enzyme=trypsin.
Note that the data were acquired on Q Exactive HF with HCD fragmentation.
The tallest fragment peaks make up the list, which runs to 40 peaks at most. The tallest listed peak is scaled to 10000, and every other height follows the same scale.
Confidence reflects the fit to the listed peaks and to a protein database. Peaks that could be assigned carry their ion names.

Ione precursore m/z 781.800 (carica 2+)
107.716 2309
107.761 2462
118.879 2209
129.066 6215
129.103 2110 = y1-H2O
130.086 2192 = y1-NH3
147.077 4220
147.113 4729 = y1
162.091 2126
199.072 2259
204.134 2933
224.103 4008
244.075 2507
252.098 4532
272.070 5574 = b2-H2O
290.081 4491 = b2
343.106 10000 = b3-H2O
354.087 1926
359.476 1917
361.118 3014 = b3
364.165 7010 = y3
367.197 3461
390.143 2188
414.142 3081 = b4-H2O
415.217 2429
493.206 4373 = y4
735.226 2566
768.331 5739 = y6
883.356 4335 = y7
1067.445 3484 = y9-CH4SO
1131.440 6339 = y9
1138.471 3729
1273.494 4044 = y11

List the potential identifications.
1) EC[+57.0215]AATM[+15.9949]DFQEGC[+57.0215]K: confident, 99%

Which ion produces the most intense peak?
m/z 343.106: b3-H2O, the first 3 residues (ECA), charge 1+ after loss of water.

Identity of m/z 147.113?
The annotation at m/z 147.113 is y1, which stands for the last residue (K), charge 1+.

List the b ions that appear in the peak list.
b2 and b3.